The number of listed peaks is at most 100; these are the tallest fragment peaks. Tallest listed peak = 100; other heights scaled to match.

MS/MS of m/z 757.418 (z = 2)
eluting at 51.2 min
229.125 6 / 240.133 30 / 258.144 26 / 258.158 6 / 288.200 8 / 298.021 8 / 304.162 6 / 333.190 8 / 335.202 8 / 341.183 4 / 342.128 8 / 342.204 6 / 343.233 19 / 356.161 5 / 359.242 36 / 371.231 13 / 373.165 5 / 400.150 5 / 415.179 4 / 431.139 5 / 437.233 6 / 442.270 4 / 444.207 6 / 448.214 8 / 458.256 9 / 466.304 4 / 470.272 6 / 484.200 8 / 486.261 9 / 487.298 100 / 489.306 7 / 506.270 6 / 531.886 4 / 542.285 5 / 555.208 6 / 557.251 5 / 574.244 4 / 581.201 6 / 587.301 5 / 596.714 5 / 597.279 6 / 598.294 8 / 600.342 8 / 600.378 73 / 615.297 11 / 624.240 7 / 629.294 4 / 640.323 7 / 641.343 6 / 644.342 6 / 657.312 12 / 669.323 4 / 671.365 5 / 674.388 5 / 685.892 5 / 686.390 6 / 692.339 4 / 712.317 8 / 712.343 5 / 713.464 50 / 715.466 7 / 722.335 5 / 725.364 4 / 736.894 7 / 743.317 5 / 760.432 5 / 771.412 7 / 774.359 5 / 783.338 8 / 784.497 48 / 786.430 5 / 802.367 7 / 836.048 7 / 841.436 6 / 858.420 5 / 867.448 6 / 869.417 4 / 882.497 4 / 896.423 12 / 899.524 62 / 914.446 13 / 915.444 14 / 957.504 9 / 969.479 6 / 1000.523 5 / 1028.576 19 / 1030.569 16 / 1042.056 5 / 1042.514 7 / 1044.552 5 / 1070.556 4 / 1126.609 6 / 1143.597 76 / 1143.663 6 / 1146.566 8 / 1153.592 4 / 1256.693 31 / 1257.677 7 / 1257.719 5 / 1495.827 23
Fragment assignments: 240.133 (b3-18) | 258.144 (b3) | 288.200 (y2) | 342.204 (int(LID)) | 343.233 (a4) | 359.242 (y3) | 371.231 (b4) | 431.139 (int(DEDA)) | 458.256 (a5) | 470.272 (y4-17) | 486.261 (b5) | 487.298 (y4) | 506.270 (y9-17(2+)) | 587.301 (a6) | 597.279 (b6-18) | 600.378 (y5) | 615.297 (b6) | 712.317 (b7-18) | 713.464 (y6) | 783.338 (b8-18) | 784.497 (y7) | 882.497 (y8-17) | 896.423 (b9-18) | 899.524 (y8) | 914.446 (b9) | 915.444 (b9 iso1) | 1028.576 (y9) | 1143.597 (y10) | 1256.693 (y11)
Ranked matches:
1) GSLIDEDALIQALR, probability 99%
Calculated monoisotopic mass: 1512.8148 Da | Protein match: Gluconate 2-dehydrogenase (CCNA_02230, A0A0H3C9W1) | Position in protein: 238-251 | Precursor neutral mass: 1512.821 Da

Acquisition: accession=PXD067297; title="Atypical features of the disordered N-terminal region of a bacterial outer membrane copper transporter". Organism: Caulobacter vibrioides NA1000. Sample conditions: strain: NA1000; medium: PYE. Digestion enzyme: trypsin. Instrument = timsTOF Pro.